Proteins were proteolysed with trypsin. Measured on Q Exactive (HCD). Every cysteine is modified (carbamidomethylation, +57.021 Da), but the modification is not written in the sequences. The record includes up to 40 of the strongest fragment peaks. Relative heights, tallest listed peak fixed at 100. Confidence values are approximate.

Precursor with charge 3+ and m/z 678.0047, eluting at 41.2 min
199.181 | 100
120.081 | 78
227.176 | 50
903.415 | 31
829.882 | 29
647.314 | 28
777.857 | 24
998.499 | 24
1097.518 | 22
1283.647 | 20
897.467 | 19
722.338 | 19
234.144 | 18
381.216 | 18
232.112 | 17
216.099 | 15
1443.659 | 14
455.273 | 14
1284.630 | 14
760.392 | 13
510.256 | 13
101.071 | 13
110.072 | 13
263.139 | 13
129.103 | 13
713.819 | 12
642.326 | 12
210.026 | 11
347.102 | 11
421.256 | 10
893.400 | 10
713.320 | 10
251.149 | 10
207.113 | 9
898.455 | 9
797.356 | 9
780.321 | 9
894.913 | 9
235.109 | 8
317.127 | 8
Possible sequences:
1. LLFSQCGEVTHIHEFSK, 99%
Modifications: only the fixed ones | Chemical formula: C91H138N24O27S | Precursor mass error: +1.9 ppm | Matched intensity: 81% | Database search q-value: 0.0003 | Neutral mass: 2030.992 Da | Residues whose order the peaks leave open: S4-Q5, G7-V9, S16-K17
Explained peaks:
  199.181 a2
  120.081 immonium F
  227.176 b2
  903.415 y15++
  829.882 y14++
  647.314 y5
  777.857 y13-NH3++
  998.499 y8
  1283.647 y11
  897.467 y7
  722.338 y12++
  234.144 y2
  381.216 y3
  216.099 int SQ
  1443.659 y12
  760.392 y6
  510.256 y4
  101.071 immonium Q
  110.072 immonium H
  129.103 y1-H2O
  713.819 y12-NH3++
  642.326 y11++
  347.102 int CGE
  713.320 y12-H2O++
  251.149 int HI
  207.113 int FS-CO
  894.913 y15-NH3++
  235.109 int FS